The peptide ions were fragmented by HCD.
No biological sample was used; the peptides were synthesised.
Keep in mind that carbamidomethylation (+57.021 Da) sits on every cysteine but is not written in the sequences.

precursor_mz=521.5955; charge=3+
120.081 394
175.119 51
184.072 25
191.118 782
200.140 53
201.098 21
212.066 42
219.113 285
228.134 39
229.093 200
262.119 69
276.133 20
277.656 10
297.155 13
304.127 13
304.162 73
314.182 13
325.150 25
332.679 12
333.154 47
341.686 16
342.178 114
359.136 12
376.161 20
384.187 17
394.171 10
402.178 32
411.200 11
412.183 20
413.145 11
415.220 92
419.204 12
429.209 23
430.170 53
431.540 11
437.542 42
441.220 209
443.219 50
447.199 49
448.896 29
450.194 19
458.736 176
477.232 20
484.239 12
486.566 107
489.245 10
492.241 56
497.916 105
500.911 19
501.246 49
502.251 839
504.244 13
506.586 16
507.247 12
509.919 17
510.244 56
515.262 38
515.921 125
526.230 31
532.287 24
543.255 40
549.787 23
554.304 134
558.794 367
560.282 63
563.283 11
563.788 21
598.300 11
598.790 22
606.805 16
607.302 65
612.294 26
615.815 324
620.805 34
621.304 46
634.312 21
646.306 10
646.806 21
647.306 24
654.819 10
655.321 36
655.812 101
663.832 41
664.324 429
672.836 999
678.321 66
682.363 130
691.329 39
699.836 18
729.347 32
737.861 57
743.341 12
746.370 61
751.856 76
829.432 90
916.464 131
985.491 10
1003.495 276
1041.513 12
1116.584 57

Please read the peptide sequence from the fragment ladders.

Neutral mass 1561.765 Da (precursor m/z 521.5955, 3+).

y series, C-terminal end first, starting from the mass of water plus a proton (19.018):
y1 175.119: +156.101 = R
y2 304.162: +129.043 = E
y3 441.220: +137.058 = H
y4 554.304: +113.084 = L/I
y5 682.363: +128.059 = Q
y6 829.432: +147.069 = F
y7 916.464: +87.032 = S
y8 1003.495: +87.031 = S
y9 1116.584: +113.089 = L/I
The whole peptide (MH+) lies 446.19 above the last y ion, matching a gap of unknown composition

In the b series, reading runs from the N-terminus and begins at a proton (1.007):
b2 219.113: +218.106 = maybe A + F; order not shown
b3 333.154: +114.041 = N
b4 447.199: +114.045 = N
b5 560.282: +113.083 = L/I

What the steps support is {218.106}NNLSSFQLHER; they leave the rest open. L stands for leucine or isoleucine, which have the same mass.

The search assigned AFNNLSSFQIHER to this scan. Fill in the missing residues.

- AF: calculated 218.106, observed 218.106
Total: 1561.764 Da calculated, 1561.765 Da from the precursor.

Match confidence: 99%
What each peak is: y(11)++ (672.836); y(8)++ (502.251); a(2) (191.118); y(11)-NH3++ (664.324); imm(F) (120.081); y(9)++ (558.794); y(10)++ (615.815); b(2) (219.113); y(8) (1003.495); y(3) (441.220); internal-NN (229.093); y(7)++ (458.736); y(4) (554.304); y(7) (916.464); y(5) (682.363); precursor-NH3+++ (515.921); internal-NNL (342.178); y(12)+++ (497.916); y(6)++ (415.220); y(6) (829.432); y(2) (304.162); internal-FN (262.119); y(10)-NH3++ (607.302); b(5) (560.282); y(12)++ (746.370); y(9) (1116.584); y(12)-NH3++ (737.861); b(4)-NH3 (430.170); internal-NL-CO (200.140); y(1) (175.119); b(4) (447.199); b(3) (333.154); b(11)-H2O++ (621.304); y(11)-H2O++ (663.832); b(5)-NH3 (543.255); internal-NL (228.134); y(11)+++ (448.896); a(5) (532.287); y(9)-H2O++ (549.787); internal-NNLS (429.209); internal-NN-CO (201.098); internal-FQ (276.133); internal-FNN (376.161); y(10)-H2O++ (606.805); y(5)++ (341.686); a(4) (419.204); y(5)-H2O++ (332.679); internal-FNNL (489.245); y(4)++ (277.656); y(8)-H2O (985.491)